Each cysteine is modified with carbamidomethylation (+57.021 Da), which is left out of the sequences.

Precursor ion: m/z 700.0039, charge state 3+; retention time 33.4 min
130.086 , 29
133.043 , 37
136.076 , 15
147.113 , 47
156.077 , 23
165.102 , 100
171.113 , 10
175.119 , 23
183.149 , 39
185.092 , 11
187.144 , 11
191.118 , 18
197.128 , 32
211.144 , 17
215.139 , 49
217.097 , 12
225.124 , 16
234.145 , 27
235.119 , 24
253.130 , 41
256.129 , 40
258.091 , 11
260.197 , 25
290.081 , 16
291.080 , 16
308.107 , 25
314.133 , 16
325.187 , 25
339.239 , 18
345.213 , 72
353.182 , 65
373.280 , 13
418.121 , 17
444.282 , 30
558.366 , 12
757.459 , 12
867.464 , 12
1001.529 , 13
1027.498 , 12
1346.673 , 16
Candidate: FCETTIGCKDEAQGQLLK
How sure: high
Not ruled out: nothing close
Molecular formula: C88H144N24O31S2; Calculated monoisotopic mass: 2096.9871 Da; Share of listed intensity explained: 23%; Bond coverage: 8 of 17; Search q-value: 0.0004; Neutral mass: 2096.990 Da
Interpreted peaks:
y1 147.113
immonium C(cam) 133.043
y1-NH3 130.086
y2 260.197
b2 308.107
y12 1346.673
y3 373.280
y9 1001.529
y7 757.459
y5 558.366
y3²⁺ 187.144

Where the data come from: The sample originates from Equus caballus. The study profiles the equine synovial fluid proteome to find protein markers that separate septic from non-septic joint disease, and osteoarthritis from osteochondrosis. Synovial fluid from clinically diagnosed horses and from healthy abattoir joints was compared by label-free quantitative proteomics. The runs here cover the healthy, osteoarthritis and osteochondrosis groups. Recorded for this sample: material: synovial fluid; health: healthy; collection: post mortem, abattoir; extract: ProteoMiner low-abundance protein enrichment, on-bead tryptic digest. Enzyme: trypsin. Mass spectrometer used: Q Exactive.